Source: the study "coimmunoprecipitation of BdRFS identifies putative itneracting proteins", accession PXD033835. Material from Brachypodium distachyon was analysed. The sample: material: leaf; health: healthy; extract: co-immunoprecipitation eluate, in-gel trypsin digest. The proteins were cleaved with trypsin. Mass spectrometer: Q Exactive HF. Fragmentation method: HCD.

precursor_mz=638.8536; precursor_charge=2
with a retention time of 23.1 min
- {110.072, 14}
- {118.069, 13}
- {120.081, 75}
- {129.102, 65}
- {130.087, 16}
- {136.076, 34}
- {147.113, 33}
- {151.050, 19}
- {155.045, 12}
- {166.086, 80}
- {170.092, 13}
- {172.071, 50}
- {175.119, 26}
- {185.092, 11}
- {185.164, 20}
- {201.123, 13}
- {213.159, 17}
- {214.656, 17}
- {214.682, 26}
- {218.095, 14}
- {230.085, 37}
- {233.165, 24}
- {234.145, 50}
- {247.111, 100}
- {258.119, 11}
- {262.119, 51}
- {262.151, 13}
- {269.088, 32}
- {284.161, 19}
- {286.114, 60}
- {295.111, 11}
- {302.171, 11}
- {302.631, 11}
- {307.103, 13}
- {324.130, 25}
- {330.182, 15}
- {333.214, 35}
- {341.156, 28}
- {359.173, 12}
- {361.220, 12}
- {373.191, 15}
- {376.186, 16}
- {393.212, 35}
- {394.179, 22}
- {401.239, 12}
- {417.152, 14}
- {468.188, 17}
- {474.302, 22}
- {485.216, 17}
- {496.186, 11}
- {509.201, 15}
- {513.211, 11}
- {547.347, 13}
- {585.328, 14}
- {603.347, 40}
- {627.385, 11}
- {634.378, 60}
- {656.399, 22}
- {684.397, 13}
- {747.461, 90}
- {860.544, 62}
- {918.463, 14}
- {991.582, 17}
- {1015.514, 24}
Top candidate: GNNMLLSTIVSK
Match confidence: 99%
Elemental formula: C54H97N15O18S | Intensity explained: 40% | Backbone bonds with an ion: 9 of 11 | Protein: FAS1 domain-containing protein (LOC100833478, I1HGE9) | Residues: 169-180 | Organism: Brachypodium distachyon | Neutral mass: 1275.693 Da | Residues the ladder does not order: G1-N2, T8-I9
Fragment ions: 147.113 -> y1 | 234.145 -> y2 | 333.214 -> y3 | 547.347 -> y5 | 634.378 -> y6 | 747.461 -> y7 | 860.544 -> y8 | 991.582 -> y9 | 172.071 -> b2 | 286.114 -> b3 | 417.152 -> b4 | 129.102 -> y1-H2O | 130.087 -> y1-NH3 | 155.045 -> b2-NH3 | 269.088 -> b3-NH3 | 513.211 -> b5-NH3 | 258.119 -> a3 | 284.161 -> LST-H2O internal | 302.171 -> LST internal | 359.173 -> NML internal | 401.239 -> STIV internal